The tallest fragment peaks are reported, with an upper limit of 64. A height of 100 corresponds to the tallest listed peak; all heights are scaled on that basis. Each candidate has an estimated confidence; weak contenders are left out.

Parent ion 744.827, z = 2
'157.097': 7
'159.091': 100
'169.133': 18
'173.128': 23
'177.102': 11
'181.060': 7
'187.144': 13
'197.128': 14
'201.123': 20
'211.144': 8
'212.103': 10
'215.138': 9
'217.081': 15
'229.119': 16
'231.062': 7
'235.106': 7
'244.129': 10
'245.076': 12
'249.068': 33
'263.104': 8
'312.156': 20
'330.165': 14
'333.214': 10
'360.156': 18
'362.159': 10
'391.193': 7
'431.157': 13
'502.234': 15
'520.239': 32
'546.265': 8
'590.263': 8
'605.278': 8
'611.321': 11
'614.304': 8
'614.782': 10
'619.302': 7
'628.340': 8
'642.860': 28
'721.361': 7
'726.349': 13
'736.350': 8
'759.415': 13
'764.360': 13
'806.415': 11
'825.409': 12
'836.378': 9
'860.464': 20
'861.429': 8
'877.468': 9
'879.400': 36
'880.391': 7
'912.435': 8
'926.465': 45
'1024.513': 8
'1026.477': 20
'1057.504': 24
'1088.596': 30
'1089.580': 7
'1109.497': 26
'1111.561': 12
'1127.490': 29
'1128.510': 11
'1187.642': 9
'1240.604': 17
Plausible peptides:
1. KDFEPFDFTLDD 99%
Chemical formula: C69H93N13O24 | Theoretical neutral mass: 1487.6456 Da | Matched intensity: 31% | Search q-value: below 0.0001 | Residues the ladder does not order: K1-D2, P5-F6
Peaks accounted for: y2-H2O 231.062 | b2 244.129 | y2 249.068 | int(TLD-H2O) 312.156 | int(TLD) 330.165 | int(PFD) 360.156 | y3 362.159 | b3 391.193 | b4-H2O 502.234 | b4 520.239 | b6 764.360 | b7 879.400 | b8 1026.477 | b9-H2O 1109.497 | b9 1127.490 | b10 1240.604

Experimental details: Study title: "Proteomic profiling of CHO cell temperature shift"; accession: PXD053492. This one is from Cricetulus griseus. Sample details: strain: CHO-K1 (monoclonal antibody producing); material: cells; medium: SFM-II; treatment: 37 °C (no shift). The protease used was trypsin. Mass spectrometer: Orbitrap Eclipse. Fragmentation method: HCD.